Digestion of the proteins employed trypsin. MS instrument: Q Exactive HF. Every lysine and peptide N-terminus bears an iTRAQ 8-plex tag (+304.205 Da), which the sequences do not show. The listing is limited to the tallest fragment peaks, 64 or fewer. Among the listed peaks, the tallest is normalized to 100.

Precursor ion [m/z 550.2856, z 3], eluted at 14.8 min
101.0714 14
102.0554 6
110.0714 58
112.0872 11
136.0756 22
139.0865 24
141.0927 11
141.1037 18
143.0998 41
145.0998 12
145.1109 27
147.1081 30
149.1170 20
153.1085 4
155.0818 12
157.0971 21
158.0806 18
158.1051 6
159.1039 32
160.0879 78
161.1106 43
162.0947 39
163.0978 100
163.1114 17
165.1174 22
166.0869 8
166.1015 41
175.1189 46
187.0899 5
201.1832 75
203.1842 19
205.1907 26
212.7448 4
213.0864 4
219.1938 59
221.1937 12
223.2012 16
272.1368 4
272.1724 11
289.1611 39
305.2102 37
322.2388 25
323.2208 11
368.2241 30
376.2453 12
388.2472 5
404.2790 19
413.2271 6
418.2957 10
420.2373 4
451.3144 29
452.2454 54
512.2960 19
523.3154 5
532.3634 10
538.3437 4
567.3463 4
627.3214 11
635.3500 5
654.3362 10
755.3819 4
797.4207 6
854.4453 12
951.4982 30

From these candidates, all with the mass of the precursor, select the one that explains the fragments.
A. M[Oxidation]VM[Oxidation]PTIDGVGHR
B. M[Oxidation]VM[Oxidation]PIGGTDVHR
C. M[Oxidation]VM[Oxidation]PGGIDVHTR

Candidate C.

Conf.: 0.99
Assigned peaks: 110.0714 [immonium H], 112.0872 [immonium R-NH3], 175.1189 [y1], 305.2102 [cleaved tag], 413.2271 [y3], 452.2454 [b1], 512.2960 [y4], 523.3154 [a2], 627.3214 [y5], 797.4207 [y7], 854.4453 [y8], 951.4982 [y9]